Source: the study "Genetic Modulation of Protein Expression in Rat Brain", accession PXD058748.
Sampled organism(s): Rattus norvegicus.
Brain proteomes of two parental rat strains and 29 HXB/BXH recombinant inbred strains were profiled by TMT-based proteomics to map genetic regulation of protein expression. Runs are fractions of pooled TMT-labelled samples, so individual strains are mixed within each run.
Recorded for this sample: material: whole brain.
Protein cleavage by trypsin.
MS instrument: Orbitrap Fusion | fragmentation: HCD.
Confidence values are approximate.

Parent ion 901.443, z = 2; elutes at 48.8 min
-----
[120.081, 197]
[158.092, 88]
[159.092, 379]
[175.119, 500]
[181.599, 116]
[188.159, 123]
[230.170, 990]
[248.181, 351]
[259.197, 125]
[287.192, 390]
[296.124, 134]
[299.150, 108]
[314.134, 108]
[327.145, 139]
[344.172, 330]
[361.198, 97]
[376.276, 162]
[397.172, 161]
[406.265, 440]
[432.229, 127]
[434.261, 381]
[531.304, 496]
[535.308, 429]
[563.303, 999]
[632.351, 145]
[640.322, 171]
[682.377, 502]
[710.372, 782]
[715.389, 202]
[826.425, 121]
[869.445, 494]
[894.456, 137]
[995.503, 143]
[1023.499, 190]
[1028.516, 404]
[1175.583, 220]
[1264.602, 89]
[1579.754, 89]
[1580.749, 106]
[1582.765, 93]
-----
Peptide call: [TMT6plex]-GFEFPSEM[Oxidation]TGIWR (high)
Modifications: a TMT 6/10/11-plex tag on the N-terminus and oxidation on M8 | Explained intensity: 83% | Bond coverage: 10 of 12 | Protein: Chloride intracellular channel protein 6 (Clic6, Q811Q2) | Residues: 567-579 | Protein's organism: Rattus norvegicus | Observed mass: 1800.871 Da
Interpreted peaks:
175.12	y1+ +R
361.20	y2+ +W
531.30	y4+ +GI
632.35	y5+ +T
287.19	b1+ +[TMT6plex]-G
434.26	b2+ +F
563.30	b3+ +E
710.37	b4+ +F
894.46	b6+ +PS
1023.50	b7+ +E
158.09	y1-NH3+
344.17	y2-NH3+
715.39	y6-CH4SO+
1028.52	y9-CH4SO+
1175.58	y10-CH4SO+
1264.60	b10-CH4SO+
259.20	a1+
406.27	a2+
535.31	a3+
682.38	a4+
995.50	a7+
869.45	p-CH4SO++
296.12	PSE-H2O internal
314.13	PSE internal
120.08	F immonium
159.09	W immonium
230.17	intact tag